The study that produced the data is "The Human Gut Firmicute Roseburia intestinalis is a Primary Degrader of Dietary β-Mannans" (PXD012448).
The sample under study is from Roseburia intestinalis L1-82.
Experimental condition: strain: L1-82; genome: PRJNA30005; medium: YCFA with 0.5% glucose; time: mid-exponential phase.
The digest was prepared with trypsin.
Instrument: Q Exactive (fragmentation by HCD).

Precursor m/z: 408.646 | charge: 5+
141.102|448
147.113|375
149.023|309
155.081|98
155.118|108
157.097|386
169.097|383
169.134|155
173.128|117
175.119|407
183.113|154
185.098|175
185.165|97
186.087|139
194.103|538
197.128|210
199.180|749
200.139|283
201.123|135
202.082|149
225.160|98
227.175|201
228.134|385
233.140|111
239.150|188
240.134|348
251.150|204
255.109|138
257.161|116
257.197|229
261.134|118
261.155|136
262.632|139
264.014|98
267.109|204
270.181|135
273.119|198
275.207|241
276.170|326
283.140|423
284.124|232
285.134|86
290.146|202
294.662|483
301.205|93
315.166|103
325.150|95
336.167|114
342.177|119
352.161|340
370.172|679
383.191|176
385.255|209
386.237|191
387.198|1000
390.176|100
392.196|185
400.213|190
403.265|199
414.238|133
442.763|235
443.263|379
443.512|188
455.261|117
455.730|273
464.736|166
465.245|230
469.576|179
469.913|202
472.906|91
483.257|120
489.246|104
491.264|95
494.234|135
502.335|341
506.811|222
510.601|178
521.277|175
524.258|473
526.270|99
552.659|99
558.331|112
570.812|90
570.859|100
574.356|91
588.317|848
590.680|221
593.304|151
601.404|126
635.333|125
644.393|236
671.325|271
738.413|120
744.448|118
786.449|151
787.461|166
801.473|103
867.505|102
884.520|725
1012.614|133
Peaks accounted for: y1 147.113 | b2 157.097 | internal ANS-H2O 255.109 | y2-H2O 257.197 | b3 270.181 | internal ANS 273.119 | y2 275.207 | internal PAN 283.140 | internal PGE 284.124 | y5++ 301.205 | internal NSI 315.166 | internal PANS 370.172 | internal PGEV 383.191 | y3-H2O 385.255 | y3-NH3 386.237 | y3 403.265 | y8++ 442.763 | internal PANSI 483.257 | y4 502.335 | y9++ 506.811 | y15+++ 558.331 | y10++ 570.859 | y16+++ 590.680 | y5 601.404 | y11++ 644.393 | y13++ 744.448 | y7 787.461 | y14++ 801.473 | y8 884.520 | y9 1012.614
First choice: GVIPANSIFKKPGEVVQKK [99%]
Modifications: none | Formula: C94H159N25O25 | Explained intensity: 31% | Bond coverage: 15 of 18 | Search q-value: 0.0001 | Residues the ladder does not order: G1-V2, S7-I8, G13-E14